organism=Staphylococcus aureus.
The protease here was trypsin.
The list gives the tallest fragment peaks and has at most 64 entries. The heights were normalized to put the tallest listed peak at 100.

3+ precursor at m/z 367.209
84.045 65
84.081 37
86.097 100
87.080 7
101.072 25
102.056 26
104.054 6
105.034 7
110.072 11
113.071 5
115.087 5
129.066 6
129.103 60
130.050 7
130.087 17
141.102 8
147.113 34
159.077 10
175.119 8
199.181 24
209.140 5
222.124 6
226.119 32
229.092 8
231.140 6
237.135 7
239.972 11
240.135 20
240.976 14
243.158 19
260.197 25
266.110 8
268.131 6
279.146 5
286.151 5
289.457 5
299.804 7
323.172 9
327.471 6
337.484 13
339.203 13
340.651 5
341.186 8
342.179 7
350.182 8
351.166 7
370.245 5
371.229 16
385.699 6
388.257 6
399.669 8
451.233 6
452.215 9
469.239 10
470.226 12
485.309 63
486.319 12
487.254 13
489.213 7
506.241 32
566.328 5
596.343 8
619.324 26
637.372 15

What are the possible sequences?
QKTEQPQIK 99%

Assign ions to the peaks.
86.097 is immonium L/I, 84.045 is immonium E-H2O, 485.309 is y4, 129.103 is y1-H2O, 84.081 is immonium K-NH3, 147.113 is y1, 102.056 is immonium E, 101.072 is a1, 260.197 is y2, 240.135 is b2-NH3, 243.158 is y4++, 130.087 is y1-NH3, 371.229 is y3-NH3, 487.254 is b4, 339.203 is internal-PQI, 470.226 is b4-NH3, 469.239 is b4-H2O, 341.186 is b3-NH3, 596.343 is y5-NH3, 388.257 is y3, 370.245 is y3-H2O

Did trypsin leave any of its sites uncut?
It contains 1, located after K2.

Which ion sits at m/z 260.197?
m/z 260.197 represents y2, namely the last 2 residues (IK), charge 1+.